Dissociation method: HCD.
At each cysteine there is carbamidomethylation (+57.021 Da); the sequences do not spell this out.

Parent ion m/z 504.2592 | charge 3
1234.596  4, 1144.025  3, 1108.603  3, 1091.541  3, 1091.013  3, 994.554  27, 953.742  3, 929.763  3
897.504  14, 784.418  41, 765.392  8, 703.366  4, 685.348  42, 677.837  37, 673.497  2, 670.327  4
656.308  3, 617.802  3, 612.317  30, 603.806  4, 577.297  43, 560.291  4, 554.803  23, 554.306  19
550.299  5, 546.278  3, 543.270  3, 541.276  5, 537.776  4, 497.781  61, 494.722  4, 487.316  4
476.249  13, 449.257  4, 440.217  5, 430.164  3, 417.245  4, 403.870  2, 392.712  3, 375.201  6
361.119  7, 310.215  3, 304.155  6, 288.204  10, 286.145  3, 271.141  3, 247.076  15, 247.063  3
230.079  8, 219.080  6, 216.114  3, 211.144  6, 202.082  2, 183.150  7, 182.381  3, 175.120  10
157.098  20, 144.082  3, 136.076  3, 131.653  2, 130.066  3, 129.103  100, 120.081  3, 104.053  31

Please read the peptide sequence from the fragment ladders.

With a charge of 3+, the precursor at m/z 504.2592 amounts to 1509.756 Da as a neutral molecule.

For the y series, read from the C-terminus and start from water plus a proton (19.018):
y1 175.120: +156.102 = R
y2 288.204: +113.084 = L/I
y3 417.245: +129.041 = a gap consistent with E
y4 554.306: +137.061 = H
y5 685.348: +131.042 = M
y6 784.418: +99.070 = V
y7 897.504: +113.086 = L/I
y8 994.554: +97.050 = P
y9 1108.603: +114.049 = N
From: last y ion; to: whole peptide (MH+); difference: 402.16 = unidentified residues

So far the sequence reads {402.16}NPLVMH{129.041}LR, with masses in place of the unread parts. L stands for leucine or isoleucine, which have the same mass.

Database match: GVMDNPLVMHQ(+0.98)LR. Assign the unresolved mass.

- GVMD: calculated 402.157, observed 402.16
- Q(+0.98): calculated 129.043, observed 129.041
The whole peptide comes to 1509.743 Da, against 1509.756 measured.

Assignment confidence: 99%
Peak labels: y1 = 175.120 | y2 = 288.204 | y3 = 417.245 | y4 = 554.306 | y5 = 685.348 | y6 = 784.418 | y6++ = 392.712 | y7 = 897.504 | y7++ = 449.257 | y8 = 994.554 | y8++ = 497.781 | y9 = 1108.603 | y9++ = 554.803 | y10++ = 612.317 | y11++ = 677.837 | b2 = 157.098 | y10-NH3++ = 603.806 | a2 = 129.103 | int(PL-CO) = 183.150 | int(DN-CO) = 202.082 | int(PL) = 211.144 | int(MD-CO) = 219.080 | int(DN) = 230.079 | int(MD) = 247.076 | int(PLV) = 310.215 | int(MDN) = 361.119 | int(DNPL) = 440.217 | imm(M) = 104.053